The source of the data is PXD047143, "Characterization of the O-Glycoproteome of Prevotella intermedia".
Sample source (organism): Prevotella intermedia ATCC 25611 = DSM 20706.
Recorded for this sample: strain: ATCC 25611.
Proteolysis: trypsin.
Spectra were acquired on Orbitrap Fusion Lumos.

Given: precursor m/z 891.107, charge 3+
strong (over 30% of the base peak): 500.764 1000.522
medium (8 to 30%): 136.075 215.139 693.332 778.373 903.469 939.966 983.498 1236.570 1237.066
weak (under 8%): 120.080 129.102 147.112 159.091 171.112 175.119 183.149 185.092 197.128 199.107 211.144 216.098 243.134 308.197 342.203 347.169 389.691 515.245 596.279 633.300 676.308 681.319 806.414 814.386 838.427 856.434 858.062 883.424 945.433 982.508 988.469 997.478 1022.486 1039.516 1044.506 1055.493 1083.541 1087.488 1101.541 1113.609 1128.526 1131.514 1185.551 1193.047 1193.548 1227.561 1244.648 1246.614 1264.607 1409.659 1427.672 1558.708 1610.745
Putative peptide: EIVDDGKVTSGYYMLPPLPSGYNR
How sure: confident, 99%
Not ruled out: n/a
Monoisotopic mass: 2670.3000 Da
Intensity explained: 70%
Measured neutral mass: 2670.299 Da
Residues whose order the peaks leave open: E1-I2, D4-V8, T9-G11, S20-N23
Identified fragments:
- imm(Y), 136.075
- y1, 175.119
- internal LP-CO, 183.149
- internal PS, 185.092
- internal LP, 211.144
- a2, 215.139
- b2, 243.134
- internal LPP, 308.197
- b3, 342.203
- y6(2+), 347.169
- y9(2+), 500.764
- y5, 596.279
- y6-NH3, 676.308
- y6, 693.332
- y7, 806.414
- b8-H2O, 838.427
- b8, 856.434
- y8, 903.469
- y9-H2O, 982.508
- y9-NH3, 983.498
- y9, 1000.522
- b11-H2O, 1083.541
- b11, 1101.541
- y10, 1113.609
- y11, 1244.648
- b12, 1264.607
- b13-H2O, 1409.659
- b13, 1427.672
- b14, 1558.708